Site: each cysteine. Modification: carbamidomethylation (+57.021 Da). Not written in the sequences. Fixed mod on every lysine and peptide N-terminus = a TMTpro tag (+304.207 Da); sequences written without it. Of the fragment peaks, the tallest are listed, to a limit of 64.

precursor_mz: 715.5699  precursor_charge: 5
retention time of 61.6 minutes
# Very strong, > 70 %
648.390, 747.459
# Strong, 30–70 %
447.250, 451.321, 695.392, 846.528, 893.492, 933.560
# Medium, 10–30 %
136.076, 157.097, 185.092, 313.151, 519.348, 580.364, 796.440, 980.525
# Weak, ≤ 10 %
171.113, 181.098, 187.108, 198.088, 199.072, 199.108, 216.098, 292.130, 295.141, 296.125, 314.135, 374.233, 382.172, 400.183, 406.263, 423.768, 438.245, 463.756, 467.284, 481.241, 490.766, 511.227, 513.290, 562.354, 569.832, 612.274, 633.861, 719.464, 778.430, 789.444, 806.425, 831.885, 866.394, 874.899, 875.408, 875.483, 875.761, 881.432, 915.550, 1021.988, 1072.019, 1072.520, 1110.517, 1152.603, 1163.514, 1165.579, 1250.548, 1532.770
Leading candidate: TLEVVSPSQSVTGSAGHTPYYQSPTDEK
Conf.: 90%
PTMs: only the fixed ones
Chemical formula: C144[13C]14H247N35[15N]4O54
Calculated monoisotopic mass: 3572.8132 Da
Bonds covered: 13 of 27
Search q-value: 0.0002
Protein match: Microtubule-associated protein 1B (Map1b, P14873)
Position in protein: 1312-1339
Measured neutral mass: 3572.813 Da
Stretches of unproven order: P7-V11, T12-Q22
Labelled peaks: 451.321 y1 | 580.364 y2 | 695.392 y3 | 796.440 y4 | 893.492 y5 | 447.250 y5++ | 980.525 y6 | 490.766 y6++ | 1072.019 y17++ | 406.263 b1 | 519.348 b2 | 648.390 b3 | 747.459 b4 | 846.528 b5 | 933.560 b6 | 562.354 y2-H2O | 778.430 y4-H2O | 875.483 y5-H2O | 438.245 y5-H2O++ | 915.550 b6-H2O | 719.464 a4 | 157.097 int. SP-CO | 171.113 int. TP-CO | 181.098 int. TP-H2O | 185.092 int. SP | 187.108 int. VS | 198.088 int. SQ-H2O | 199.108 int. TP | 216.098 int. SQ | 292.130 int. YQ | 295.141 int. PSQ-H2O | 296.125 int. PTD-H2O | 313.151 int. PSQ | 314.135 int. PTD | 400.183 int. SPSQ | 136.076 imm(Y) | 1072.520 y17++ isotope

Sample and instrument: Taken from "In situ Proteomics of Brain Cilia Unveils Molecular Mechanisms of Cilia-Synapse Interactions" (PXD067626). Species: Mus musculus. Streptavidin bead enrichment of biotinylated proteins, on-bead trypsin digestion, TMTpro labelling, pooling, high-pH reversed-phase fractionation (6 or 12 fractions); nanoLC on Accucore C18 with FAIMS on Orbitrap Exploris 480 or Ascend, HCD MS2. Sample details: extract: streptavidin-enriched biotinylated proteins; fraction: fraction 5. Digestion protease: trypsin. Ion dissociation was performed by HCD.